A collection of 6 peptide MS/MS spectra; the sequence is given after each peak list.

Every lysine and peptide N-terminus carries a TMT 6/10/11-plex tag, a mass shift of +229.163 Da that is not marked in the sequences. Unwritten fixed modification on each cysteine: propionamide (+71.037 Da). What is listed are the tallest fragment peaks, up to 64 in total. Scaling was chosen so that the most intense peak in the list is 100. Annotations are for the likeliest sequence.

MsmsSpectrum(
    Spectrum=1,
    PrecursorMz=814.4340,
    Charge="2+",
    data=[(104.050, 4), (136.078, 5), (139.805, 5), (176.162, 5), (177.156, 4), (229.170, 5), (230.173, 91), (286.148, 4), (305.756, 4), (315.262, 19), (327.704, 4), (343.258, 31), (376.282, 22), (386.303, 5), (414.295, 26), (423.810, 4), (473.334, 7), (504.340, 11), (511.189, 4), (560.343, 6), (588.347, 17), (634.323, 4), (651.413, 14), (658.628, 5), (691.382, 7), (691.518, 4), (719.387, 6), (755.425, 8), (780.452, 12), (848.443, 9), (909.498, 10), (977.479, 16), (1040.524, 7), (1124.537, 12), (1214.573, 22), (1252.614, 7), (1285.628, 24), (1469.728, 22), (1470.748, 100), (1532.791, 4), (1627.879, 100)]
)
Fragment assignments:
376.28,y1
504.34,y2
651.41,y3
780.45,y4
909.50,y5
1040.52,y6
1214.57,y7
1285.63,y8
343.26,b1
414.30,b2
588.35,b3
719.39,b4
848.44,b5
977.48,b6
1124.54,b7
1252.61,b8
634.32,y8-H2O(2+)
315.26,a1
386.30,a2
560.34,a3
1627.88,prec
104.05,imm. M
230.17,cleaved tag
Peptide matches:
- LACMEEFQK 99%
Modified residues: only the fixed ones; Protein match: Cytoskeleton-associated protein 5 (Ckap5, A2AGT5); Order not fixed by the main ion series: none

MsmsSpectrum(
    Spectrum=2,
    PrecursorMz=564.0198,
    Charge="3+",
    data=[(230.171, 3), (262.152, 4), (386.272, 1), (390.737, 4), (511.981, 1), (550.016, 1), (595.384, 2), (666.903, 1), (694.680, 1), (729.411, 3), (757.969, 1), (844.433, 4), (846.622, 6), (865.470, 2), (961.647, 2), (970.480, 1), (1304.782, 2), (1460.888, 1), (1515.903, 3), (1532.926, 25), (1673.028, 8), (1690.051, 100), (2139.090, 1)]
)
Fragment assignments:
846.62,y3
961.65,y4
595.38,y6(2+)
1304.78,y7
386.27,b1
729.41,b4
844.43,b5
1690.05,prec
230.17,cleaved tag
Peptide matches:
- RDLDDLKK 90%
Modified residues: only the fixed ones; Protein match: Sodium/potassium-transporting ATPase subunit alpha-3 (Atp1a3, Q6PIC6); Order not fixed by the main ion series: L3-D4, L6-K8

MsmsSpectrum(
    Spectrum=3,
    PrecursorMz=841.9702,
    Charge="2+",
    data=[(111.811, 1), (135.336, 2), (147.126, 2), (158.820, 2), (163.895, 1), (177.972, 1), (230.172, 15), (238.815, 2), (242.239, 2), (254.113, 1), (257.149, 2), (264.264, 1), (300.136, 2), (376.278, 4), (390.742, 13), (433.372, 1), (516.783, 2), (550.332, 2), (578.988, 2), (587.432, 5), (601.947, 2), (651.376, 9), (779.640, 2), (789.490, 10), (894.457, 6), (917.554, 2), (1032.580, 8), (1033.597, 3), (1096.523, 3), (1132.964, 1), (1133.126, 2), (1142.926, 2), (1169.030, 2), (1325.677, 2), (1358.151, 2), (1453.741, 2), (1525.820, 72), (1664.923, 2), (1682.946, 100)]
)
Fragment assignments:
376.28,y1
550.33,y2
651.38,y3
894.46,y5
1096.52,y7
587.43,b1
789.49,b3
917.55,b4
1032.58,b5
1682.95,prec
230.17,cleaved tag
Peptide matches:
- KSDQDTCK 99%
Modified residues: only the fixed ones; Protein match: Solute carrier family 12 member 2 (Slc12a2, P55012); Order not fixed by the main ion series: S2-D3

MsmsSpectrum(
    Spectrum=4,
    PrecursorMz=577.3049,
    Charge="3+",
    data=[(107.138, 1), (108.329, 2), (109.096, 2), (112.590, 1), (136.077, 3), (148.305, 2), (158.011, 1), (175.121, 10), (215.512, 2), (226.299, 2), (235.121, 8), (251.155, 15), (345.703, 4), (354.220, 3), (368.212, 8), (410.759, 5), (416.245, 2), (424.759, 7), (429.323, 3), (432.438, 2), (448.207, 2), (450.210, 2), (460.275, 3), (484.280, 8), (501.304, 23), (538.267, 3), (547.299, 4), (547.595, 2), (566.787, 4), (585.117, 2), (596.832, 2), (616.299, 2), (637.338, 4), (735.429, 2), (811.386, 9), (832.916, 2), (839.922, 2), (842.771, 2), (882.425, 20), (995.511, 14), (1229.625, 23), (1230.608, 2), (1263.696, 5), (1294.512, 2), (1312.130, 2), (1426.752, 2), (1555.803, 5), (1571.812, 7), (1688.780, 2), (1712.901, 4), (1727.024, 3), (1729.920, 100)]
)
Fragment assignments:
175.12,y1
538.27,y4
637.34,y5
811.39,y6
882.43,y7
995.51,y8
566.79,y9(2+)
1229.63,y10
501.30,b2
251.16,b2(2+)
368.21,b4(2+)
424.76,b5(2+)
460.28,b6(2+)
547.30,b7(2+)
596.83,b8(2+)
1263.70,b9
1426.75,b10
1555.80,b11
484.28,b2-NH3
416.25,b5-NH3(2+)
1729.92,prec
235.12,internal PH
136.08,imm. Y
Peptide matches:
- RDPHLACVAYER 99%
Modified residues: only the fixed ones; Order not fixed by the main ion series: R1-D2

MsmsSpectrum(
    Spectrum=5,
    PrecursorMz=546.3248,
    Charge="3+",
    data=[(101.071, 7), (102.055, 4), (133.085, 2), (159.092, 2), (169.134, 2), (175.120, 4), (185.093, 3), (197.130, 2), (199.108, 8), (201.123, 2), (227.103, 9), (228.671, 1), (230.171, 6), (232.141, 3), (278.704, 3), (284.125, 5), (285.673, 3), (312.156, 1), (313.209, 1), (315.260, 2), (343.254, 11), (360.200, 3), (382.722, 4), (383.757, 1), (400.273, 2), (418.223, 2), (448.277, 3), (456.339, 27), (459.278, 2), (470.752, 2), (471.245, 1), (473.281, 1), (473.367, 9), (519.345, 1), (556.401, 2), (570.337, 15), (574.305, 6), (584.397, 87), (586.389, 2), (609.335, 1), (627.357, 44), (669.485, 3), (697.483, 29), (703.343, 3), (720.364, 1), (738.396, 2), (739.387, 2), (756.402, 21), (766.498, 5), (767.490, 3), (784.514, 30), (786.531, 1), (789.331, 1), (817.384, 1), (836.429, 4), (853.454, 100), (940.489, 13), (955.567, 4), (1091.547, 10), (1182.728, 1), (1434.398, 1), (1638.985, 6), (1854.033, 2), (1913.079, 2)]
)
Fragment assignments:
175.12,y1
232.14,y2
360.20,y3
473.28,y4
570.34,y5
285.67,y5(2+)
627.36,y6
756.40,y7
853.45,y8
940.49,y9
470.75,y9(2+)
343.25,b1
456.34,b2
584.40,b3
697.48,b4
784.51,b5
738.40,y7-H2O
836.43,y8-NH3
418.22,y8-H2O(2+)
766.50,b5-H2O
767.49,b5-NH3
315.26,a1
556.40,a3
669.49,a4
185.09,internal SP
199.11,internal PE-CO
201.12,internal IS
227.10,internal PE
284.13,internal PEG
101.07,imm. Q
102.06,imm. E
230.17,cleaved tag
Peptide matches:
- ILQISPEGPLQGR 99%
Modified residues: only the fixed ones; Protein match: Dedicator of cytokinesis protein 10 (Dock10, Q8BZN6); Order not fixed by the main ion series: none

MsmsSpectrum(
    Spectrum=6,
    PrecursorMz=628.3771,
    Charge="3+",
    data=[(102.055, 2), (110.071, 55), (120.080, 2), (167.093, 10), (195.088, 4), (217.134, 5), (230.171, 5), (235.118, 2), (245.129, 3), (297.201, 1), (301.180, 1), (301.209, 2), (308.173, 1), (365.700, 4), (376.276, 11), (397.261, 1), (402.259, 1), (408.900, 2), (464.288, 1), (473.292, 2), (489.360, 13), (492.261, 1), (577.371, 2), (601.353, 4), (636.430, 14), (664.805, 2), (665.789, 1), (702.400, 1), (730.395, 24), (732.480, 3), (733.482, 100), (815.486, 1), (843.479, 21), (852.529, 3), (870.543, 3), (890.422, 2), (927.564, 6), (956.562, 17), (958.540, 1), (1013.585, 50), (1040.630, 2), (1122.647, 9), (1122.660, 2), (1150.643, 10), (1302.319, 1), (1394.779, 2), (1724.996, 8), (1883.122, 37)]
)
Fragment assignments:
376.28,y1
489.36,y2
636.43,y3
733.48,y4
870.54,y5
927.56,y6
464.29,y6(2+)
577.37,y8(2+)
301.21,b1
402.26,b2
473.29,b3
601.35,b4
730.40,b5
843.48,b6
956.56,b7
1013.59,b8
1150.64,b9
702.40,a5
815.49,a6
1122.65,a9
1883.12,prec
167.09,internal GH-CO
195.09,internal GH
217.13,internal PF-CO
235.12,internal HP
245.13,internal PF
308.17,internal LGH
102.06,imm. E
110.07,imm. H
120.08,imm. F
230.17,cleaved tag
Peptide matches:
- ATAQELLGHPFLK 99%
Modified residues: only the fixed ones; Protein match: Serine/threonine-protein kinase PAK 5 (Pak5, Q8C015); Order not fixed by the main ion series: none

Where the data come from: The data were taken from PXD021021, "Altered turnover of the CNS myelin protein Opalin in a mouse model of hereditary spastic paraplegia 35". Taxonomy: Mus musculus. Digested with trypsin. Instrument = LTQ Orbitrap Velos. Charge deconvolution was applied to those fragments whose charge was readable.